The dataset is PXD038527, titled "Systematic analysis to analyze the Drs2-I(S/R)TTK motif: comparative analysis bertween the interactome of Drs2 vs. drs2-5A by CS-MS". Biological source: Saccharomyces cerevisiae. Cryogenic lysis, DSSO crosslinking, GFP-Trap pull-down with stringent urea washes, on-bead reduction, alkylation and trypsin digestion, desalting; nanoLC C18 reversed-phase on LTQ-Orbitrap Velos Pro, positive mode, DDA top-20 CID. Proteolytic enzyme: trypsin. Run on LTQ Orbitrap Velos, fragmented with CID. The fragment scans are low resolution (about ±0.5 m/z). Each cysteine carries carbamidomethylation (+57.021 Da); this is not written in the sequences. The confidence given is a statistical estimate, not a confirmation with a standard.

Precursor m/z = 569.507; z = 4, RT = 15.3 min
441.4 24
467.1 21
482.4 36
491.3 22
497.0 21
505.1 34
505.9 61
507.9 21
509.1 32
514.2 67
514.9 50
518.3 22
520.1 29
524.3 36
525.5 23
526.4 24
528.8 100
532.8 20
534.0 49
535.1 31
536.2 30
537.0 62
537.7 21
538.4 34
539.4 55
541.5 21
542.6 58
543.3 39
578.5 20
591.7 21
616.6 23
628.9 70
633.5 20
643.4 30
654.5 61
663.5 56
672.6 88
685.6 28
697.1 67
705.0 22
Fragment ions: 578.5 [y9(2+)] | 628.9 [y10(2+)] | 643.4 [y5] | 672.6 [y11(2+)]
Possible peptides:
1. DATSQEN[Deamidated]GQSTQQQQPPHHR (confidence 0.70)
2. DATSQ[Deamidated]ENGQSTQQQQPPHHR (confidence 0.10)
3. other (confidence 0.20)
Same sequence; the site is what is uncertain.